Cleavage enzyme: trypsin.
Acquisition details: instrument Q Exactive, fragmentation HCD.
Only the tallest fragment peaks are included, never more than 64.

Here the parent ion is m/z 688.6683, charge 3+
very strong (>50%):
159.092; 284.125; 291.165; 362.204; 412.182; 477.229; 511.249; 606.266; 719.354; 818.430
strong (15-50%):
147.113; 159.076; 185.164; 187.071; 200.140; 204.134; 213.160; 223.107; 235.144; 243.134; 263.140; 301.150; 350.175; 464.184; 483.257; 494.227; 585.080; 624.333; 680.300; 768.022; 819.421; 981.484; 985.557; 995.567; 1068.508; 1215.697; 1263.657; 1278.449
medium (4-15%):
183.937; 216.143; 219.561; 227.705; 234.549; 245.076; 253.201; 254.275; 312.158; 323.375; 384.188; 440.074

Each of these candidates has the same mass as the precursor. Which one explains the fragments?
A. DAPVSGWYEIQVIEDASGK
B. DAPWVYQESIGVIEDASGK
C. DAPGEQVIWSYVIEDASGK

C, i.e. DAPGEQVIWSYVIEDASGK. b and y ions with a match: 10 for A, 10 for B and 12 for C.

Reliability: almost certain, 99%
Annotation:
- int. PGEQ, 412.182
- y6, 606.266
- y7, 719.354
- W immonium, 159.092
- y8, 818.430
- y3, 291.165
- int. PGEQV, 511.249
- y4, 362.204
- y5, 477.229
- b3, 284.125
- int. PGEQVI, 624.333
- a2, 159.076
- y2, 204.134
- y9, 981.484
- int. YV-CO, 235.144
- y10, 1068.508
- b2, 187.071
- int. IE, 243.134
- int. VI, 213.160
- int. VI-CO, 185.164
- int. YV, 263.140
- y1, 147.113
- int. ED, 245.076